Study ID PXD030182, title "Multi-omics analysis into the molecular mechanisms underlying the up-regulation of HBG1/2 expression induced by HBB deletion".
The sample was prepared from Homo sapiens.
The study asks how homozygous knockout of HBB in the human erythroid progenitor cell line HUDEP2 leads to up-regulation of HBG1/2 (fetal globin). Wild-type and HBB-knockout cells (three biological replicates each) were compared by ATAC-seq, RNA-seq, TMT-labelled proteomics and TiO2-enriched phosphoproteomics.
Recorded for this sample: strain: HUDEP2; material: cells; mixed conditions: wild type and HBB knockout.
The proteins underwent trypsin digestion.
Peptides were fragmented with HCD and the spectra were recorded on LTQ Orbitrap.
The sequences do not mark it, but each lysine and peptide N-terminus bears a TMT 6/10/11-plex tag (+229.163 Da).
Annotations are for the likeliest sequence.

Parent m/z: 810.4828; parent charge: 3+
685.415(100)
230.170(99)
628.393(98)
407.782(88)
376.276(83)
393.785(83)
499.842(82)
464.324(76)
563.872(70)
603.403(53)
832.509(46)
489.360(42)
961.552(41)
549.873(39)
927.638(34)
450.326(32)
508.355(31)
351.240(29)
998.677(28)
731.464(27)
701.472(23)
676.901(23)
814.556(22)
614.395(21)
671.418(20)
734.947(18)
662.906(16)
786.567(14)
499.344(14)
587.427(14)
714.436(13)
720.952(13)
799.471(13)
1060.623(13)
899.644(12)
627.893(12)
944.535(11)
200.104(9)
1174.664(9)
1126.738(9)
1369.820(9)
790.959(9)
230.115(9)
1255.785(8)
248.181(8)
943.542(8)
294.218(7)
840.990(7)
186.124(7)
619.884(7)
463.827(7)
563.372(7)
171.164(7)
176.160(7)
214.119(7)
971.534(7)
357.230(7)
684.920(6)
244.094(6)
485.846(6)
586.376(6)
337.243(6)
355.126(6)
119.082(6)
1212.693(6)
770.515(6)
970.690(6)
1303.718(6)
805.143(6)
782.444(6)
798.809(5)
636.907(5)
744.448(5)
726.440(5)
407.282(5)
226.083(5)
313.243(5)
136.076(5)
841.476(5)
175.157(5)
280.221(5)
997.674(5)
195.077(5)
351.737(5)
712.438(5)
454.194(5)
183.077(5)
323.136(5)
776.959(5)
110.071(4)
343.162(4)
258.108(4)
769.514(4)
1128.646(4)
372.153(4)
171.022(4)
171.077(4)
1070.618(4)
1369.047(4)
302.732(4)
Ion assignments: 376.28 -> y1 +K; 489.36 -> y2 +L; 603.40 -> y3 +N; 731.46 -> y4 +Q; 832.51 -> y5 +T; 961.55 -> y6 +E; 1060.62 -> y7 +V; 1174.66 -> y8 +N; 1303.72 -> y9 +E; 587.43 -> b1 +K; 294.22 -> b1(2+); 701.47 -> b2 +N; 351.24 -> b2(2+); 814.56 -> b3 +L; 407.78 -> b3(2+); 927.64 -> b4 +L; 464.32 -> b4(2+); 998.68 -> b5 +A; 499.84 -> b5(2+); 1126.74 -> b6 +Q; 563.87 -> b6(2+); 1255.79 -> b7 +E; 628.39 -> b7(2+); 1369.82 -> b8 +N; 685.42 -> b8(2+); 734.95 -> b9(2+) +V; 799.47 -> b10(2+) +E; 586.38 -> y3-NH3; 714.44 -> y4-NH3; 943.54 -> y6-H2O; 944.54 -> y6-NH3; 619.88 -> b7-NH3(2+); 676.90 -> b8-NH3(2+); 726.44 -> b9-NH3(2+); 790.96 -> b10-NH3(2+); 840.99 -> b11-H2O(2+); 841.48 -> b11-NH3(2+); 786.57 -> a3; 899.64 -> a4; 186.12 -> int NV-CO; 200.10 -> int AQ; 214.12 -> int NV; 226.08 -> int EN-H2O; 230.12 -> int TQ; 244.09 -> int EN; 258.11 -> int QE; 343.16 -> int ENV; 372.15 -> int QEN; 230.17 -> intact tag
Candidates, best first:
1. KNLLAQENVETQNLK [very high]
PTMs: only the fixed ones; Molecular formula: C98[13C]12H188N25[15N]3O32; Calculated monoisotopic mass: 2428.4258 Da; Precursor mass error: +0.3 ppm; Explained intensity: 73%; Bonds covered: 14 of 14; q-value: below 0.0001; Protein match: Afadin- and alpha-actinin-binding protein (SSX2IP, Q9Y2D8); Location: 112-126; Protein's organism: Homo sapiens; Neutral mass: 2428.427 Da; Stretches of unproven order: none